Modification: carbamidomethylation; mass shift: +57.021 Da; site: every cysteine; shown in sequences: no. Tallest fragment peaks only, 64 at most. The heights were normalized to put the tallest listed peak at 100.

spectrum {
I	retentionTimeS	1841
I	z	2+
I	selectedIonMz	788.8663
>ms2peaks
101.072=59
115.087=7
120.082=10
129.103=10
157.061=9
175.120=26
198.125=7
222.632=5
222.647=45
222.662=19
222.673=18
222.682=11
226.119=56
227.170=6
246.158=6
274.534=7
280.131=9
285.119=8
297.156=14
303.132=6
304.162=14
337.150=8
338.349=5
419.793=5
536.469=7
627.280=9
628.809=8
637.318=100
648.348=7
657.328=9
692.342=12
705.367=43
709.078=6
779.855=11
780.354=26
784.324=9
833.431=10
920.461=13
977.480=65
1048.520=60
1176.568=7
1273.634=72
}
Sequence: SSQPQAGSQGPQTFR at M+1 (high)
Bonds covered: 9 of 14 | Source protein: RING-type E3 ubiquitin-protein ligase PPIL2 (PPIL2, Q13356) | Protein positions: 463-477 | Residues whose order the peaks leave open: S1-Q3, P11-F14
Fragment annotation: 101.072 immonium Q, 120.082 immonium F, 157.061 b2-18, 175.120 y1, 198.125 int(QP-28), 226.119 int(QP), 285.119 b3-18, 297.156 int(PQA), 303.132 b3, 628.809 y12-17(2+), 637.318 y12(2+), 648.348 y5, 692.342 y13-18(2+), 705.367 y6, 833.431 y7, 920.461 y8, 977.480 y9, 1048.520 y10, 1176.568 y11, 1273.634 y12

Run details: Derived from Homo sapiens. Enzyme: trypsin. The fragmentation method was HCD.